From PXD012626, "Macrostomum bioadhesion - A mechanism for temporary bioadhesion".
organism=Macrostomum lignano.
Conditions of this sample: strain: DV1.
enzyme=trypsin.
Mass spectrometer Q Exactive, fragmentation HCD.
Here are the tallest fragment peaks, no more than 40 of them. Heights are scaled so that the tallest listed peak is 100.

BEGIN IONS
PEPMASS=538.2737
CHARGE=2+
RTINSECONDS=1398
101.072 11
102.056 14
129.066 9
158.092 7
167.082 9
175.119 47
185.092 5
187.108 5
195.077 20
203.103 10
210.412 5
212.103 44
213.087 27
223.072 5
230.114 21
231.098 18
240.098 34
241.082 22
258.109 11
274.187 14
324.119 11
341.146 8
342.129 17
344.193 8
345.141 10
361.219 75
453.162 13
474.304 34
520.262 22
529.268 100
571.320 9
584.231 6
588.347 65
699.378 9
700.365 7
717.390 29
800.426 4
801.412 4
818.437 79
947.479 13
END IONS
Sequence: QETENISVR (near certain)
Modified residues: none
Elemental formula: C43H74N14O18
Calculated monoisotopic mass: 1074.5306 Da
Error: +2.1 ppm
Backbone bonds with an ion: 8 of 8
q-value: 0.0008
Measured neutral mass: 1074.533 Da
Fragment matches:
529.268	precursor-H2O++
818.437	y7+
361.219	y3+
588.347	y5+
175.119	y1+
240.098	b2-H2O+
474.304	y4+
717.390	y6+
213.087	internal ET-H2O
241.082	b2-NH3+
230.114	a2+
231.098	internal ET
342.129	b3-NH3+
274.187	y2+
102.056	imm E
947.479	y8+
101.072	a1+
258.109	b2+
203.103	internal ET-CO
345.141	internal TEN
571.320	y5-NH3+
699.378	y6-H2O+
341.146	b3-H2O+
344.193	y3-NH3+
700.365	y6-NH3+
158.092	y1-NH3+
584.231	b5-H2O+
187.108	internal SV
801.412	y7-NH3+
800.426	y7-H2O+